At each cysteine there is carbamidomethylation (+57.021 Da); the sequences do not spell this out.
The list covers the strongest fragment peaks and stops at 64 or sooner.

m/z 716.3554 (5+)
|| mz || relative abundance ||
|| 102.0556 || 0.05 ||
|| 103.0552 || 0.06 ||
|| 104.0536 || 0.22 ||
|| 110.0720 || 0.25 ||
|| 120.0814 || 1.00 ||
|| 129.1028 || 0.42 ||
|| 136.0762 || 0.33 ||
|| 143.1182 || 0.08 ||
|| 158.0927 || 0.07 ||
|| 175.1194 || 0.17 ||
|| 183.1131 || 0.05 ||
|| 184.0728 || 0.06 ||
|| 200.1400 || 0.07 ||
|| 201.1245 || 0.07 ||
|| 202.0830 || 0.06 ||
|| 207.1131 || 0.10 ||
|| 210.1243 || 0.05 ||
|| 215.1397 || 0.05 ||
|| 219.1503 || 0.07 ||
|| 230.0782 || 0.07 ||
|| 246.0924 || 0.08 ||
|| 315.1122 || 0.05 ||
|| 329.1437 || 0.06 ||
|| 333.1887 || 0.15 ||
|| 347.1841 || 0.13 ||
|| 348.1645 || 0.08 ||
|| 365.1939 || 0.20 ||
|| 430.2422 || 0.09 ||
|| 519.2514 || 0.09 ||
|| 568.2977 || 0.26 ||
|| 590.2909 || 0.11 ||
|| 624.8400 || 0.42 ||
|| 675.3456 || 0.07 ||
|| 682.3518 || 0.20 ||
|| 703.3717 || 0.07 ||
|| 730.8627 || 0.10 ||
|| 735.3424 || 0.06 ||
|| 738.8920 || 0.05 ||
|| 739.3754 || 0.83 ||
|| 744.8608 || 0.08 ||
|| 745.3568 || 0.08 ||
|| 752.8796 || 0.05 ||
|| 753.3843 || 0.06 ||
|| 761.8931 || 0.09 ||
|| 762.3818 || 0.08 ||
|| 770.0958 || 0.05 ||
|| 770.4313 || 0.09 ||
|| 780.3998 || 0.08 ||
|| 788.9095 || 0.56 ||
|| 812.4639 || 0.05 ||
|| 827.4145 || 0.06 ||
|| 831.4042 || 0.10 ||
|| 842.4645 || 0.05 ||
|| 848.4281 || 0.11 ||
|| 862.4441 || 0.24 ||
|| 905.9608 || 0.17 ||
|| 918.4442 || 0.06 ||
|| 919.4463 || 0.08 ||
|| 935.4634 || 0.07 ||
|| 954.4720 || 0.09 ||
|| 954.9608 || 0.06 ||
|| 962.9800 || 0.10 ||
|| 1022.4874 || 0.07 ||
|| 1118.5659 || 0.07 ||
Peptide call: QVHPDTGISSKAMGIMNSFVNDIFERIAGEASR
Posterior probability: 0.99
Calculated mass: 3576.7453 Da
Error: -1.3 ppm
Intensity explained: 78%
Cleavages seen: 20 of 32
Neutral mass: 3576.741 Da
What each peak is: 102.0556 (E immonium), 104.0536 (M immonium), 110.0720 (H immonium), 120.0814 (F immonium), 158.0927 (y1-NH3), 175.1194 (y1), 183.1131 (int IS-H2O), 184.0728 (int NS-H2O), 200.1400 (a2), 201.1245 (int IS), 202.0830 (int NS), 210.1243 (b2-H2O), 230.0782 (int ND), 246.0924 (int MN), 329.1437 (int VND), 333.1887 (y3), 347.1841 (b3-H2O), 348.1645 (b3-NH3), 365.1939 (b3), 430.2422 (y8(2+)), 519.2514 (y5), 568.2977 (y10(2+)), 590.2909 (y6), 624.8400 (y11(2+)), 682.3518 (y12(2+)), 703.3717 (y7), 730.8627 (y13-NH3(2+)), 735.3424 (b7), 739.3754 (y13(2+)), 752.8796 (b15-H2O(2+)), 753.3843 (b15-H2O(2+)+i), 761.8931 (b15(2+)), 780.3998 (y14-NH3(2+)), 788.9095 (y14(2+)), 827.4145 (b16(2+)), 831.4042 (b8-NH3), 848.4281 (b8), 862.4441 (y15(2+)), 905.9608 (y16(2+)), 935.4634 (b9), 954.4720 (y17-NH3(2+)), 962.9800 (y17(2+)), 1022.4874 (b10), 1118.5659 (y10-NH3)

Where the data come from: The sample analysed here came from Homo sapiens. Experimental condition: material: peripheral blood mononuclear cells; treatment: inflammatory stimulation plus dexamethasone; extract: nuclear proteins; method: Q Exactive LC-MS/MS. Digestion protease: trypsin. Fragment ions were generated by HCD.